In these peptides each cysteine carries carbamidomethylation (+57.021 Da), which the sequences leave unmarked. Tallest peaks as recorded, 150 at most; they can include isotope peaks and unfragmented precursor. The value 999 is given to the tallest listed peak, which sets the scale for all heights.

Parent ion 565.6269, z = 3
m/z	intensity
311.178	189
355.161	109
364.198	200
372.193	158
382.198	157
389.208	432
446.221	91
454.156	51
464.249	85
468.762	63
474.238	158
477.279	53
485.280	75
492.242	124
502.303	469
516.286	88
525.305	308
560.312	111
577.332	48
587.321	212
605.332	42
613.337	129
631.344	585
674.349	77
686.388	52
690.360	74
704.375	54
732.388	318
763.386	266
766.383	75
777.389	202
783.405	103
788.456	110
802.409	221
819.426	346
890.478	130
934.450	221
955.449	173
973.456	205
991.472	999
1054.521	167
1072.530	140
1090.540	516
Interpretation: GASIYIVGDSTEINQK, probability 99%
Mods: none
Mass error: +3.9 ppm
Intensity explained: 66%
Bonds covered: 9 of 15
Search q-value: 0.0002
Peak labels:
372.193: y(3)-NH3
389.208: y(3)
464.249: a(5)
474.238: b(5)-H2O
485.280: y(4)-NH3
492.242: b(5)
502.303: y(4)
577.332: a(6)
587.321: b(6)-H2O
605.332: b(6)
613.337: y(5)-H2O
631.344: y(5)
686.388: b(7)-H2O
732.388: y(6)
802.409: y(7)-NH3
819.426: y(7)
934.450: y(8)
973.456: y(9)-H2O
991.472: y(9)
1072.530: y(10)-H2O
1090.540: y(10)

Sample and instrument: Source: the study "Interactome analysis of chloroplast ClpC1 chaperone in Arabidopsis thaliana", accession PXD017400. The sample comes from Arabidopsis thaliana. The sample: material: rosette leaf, StrepTactin affinity eluate. Protein digestion was performed with trypsin. Instrument | Q Exactive.